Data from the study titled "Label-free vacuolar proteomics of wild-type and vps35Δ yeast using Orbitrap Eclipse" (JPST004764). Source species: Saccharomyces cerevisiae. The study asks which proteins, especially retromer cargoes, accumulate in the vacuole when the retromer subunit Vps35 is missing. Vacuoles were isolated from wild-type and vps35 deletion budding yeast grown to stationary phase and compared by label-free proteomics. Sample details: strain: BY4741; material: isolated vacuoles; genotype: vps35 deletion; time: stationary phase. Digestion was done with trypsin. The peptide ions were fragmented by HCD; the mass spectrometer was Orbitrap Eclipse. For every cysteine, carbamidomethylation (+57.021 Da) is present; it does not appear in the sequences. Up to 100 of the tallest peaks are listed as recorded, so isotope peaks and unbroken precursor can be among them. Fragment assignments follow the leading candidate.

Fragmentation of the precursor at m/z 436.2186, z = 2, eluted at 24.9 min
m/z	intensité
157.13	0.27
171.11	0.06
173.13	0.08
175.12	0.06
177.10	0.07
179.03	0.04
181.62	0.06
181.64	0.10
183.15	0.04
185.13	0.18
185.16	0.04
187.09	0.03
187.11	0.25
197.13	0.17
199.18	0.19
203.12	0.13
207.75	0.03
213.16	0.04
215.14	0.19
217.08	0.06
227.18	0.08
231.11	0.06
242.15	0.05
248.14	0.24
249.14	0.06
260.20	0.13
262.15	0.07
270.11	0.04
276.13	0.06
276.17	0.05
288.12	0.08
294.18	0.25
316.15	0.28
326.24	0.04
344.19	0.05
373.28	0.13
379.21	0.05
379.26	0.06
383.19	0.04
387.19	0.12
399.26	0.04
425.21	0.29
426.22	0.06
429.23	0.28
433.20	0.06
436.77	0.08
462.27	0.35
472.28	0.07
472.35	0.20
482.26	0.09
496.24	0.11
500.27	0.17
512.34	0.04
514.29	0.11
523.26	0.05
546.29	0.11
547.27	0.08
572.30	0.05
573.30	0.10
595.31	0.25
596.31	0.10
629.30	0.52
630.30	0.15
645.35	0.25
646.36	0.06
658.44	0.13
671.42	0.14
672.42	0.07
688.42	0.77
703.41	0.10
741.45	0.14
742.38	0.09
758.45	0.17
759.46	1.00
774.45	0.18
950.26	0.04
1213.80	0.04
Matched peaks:
y1+ +R: 175.12
y2+ +S: 262.15
y3+ +Y: 425.21
y5+ +GF: 629.30
y6+ +I: 742.38
a2+: 215.14
y3+ 13C: 426.22
y5+ 13C: 630.30
Putative peptide: EIGFYSR
Match probability: 90%
Molecular formula: C40H58N10O12 | Calculated monoisotopic mass: 870.4236 Da | Precursor error: -1.1 ppm | Share of listed intensity explained: 14% | Bond coverage: 5 of 6 | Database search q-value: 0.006 | Taxon: Saccharomyces cerevisiae